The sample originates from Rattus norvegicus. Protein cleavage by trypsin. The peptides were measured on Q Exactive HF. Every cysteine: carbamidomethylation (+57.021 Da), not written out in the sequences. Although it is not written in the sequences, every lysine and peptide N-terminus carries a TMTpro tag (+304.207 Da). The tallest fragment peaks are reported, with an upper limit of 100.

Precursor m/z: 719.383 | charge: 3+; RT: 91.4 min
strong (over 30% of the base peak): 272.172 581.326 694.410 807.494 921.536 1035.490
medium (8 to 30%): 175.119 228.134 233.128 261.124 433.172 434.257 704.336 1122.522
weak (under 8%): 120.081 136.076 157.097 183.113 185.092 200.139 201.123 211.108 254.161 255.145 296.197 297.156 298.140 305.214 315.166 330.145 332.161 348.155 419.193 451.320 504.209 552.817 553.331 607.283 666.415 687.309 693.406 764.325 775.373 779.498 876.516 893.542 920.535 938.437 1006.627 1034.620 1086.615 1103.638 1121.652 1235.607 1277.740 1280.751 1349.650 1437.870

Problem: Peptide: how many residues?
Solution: Its length is 16 residues.

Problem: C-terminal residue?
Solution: Arginine, R.

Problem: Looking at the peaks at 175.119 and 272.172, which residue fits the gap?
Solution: Observed difference: 97.053. Matching residue: proline (P). Residue mass: 97.053.

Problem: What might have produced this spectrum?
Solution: EFILNISPYAPYGDPR
Confidence: confident

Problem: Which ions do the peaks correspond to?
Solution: 175.119 y1 | 272.172 y2 | 607.283 y5 | 704.336 y6 | 775.373 y7 | 938.437 y8 | 1035.490 y9 | 1122.522 y10 | 1235.607 y11 | 1349.650 y12 | 434.257 b1 | 581.326 b2 | 694.410 b3 | 807.494 b4 | 921.536 b5 | 1034.620 b6 | 1121.652 b7 | 254.161 y2-H2O | 255.145 y2-NH3 | 687.309 y6-NH3 | 1103.638 b7-H2O | 553.331 a2 | 666.415 a3 | 779.498 a4 | 893.542 a5 | 1006.627 a6 | 157.097 internal-SP-CO | 183.113 internal-IS-H2O | 185.092 internal-SP | 200.139 internal-LN-CO | 201.123 internal-IS | 228.134 internal-LN | 233.128 internal-PY-CO | 261.124 internal-PY | 297.156 internal-NIS-H2O | 315.166 internal-NIS | 330.145 internal-SPY-H2O | 332.161 internal-PYA | 348.155 internal-SPY | 419.193 internal-SPYA | 433.172 internal-PYGD | 120.081 imm(F) | 136.076 imm(Y) | 305.214 whole tag

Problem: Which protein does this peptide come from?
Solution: Isoform 2 of Synaptotagmin-7 (Syt7, Q62747-2), residues 97 to 112; it is shared, with other genes numbering 3.

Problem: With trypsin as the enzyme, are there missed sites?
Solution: None present.